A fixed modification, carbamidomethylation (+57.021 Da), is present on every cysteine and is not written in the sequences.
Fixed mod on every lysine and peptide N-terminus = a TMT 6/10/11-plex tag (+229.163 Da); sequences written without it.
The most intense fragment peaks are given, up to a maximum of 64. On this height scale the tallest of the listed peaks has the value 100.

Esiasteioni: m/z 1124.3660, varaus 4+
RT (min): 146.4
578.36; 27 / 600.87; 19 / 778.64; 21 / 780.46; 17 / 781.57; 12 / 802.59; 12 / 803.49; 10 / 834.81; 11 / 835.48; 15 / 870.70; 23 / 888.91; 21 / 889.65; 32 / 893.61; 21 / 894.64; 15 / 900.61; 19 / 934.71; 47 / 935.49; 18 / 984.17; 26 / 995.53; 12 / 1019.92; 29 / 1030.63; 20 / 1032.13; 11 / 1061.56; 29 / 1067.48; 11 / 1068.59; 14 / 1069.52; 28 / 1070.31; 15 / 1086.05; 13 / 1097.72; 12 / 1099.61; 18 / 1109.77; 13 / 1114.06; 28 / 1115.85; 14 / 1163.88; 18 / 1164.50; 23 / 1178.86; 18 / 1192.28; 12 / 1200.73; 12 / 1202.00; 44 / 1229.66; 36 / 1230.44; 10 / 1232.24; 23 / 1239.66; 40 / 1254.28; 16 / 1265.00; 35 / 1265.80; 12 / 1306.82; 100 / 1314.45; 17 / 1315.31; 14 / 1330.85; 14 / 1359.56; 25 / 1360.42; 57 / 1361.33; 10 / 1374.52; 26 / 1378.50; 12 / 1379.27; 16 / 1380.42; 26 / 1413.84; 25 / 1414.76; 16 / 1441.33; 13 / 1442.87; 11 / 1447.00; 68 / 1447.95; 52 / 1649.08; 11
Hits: not identified

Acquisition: Derived from Homo sapiens. Digest: trypsin. Fragmentation: CID; instrument: Orbitrap Fusion Lumos. Fragment m/z values are accurate only to about 0.5.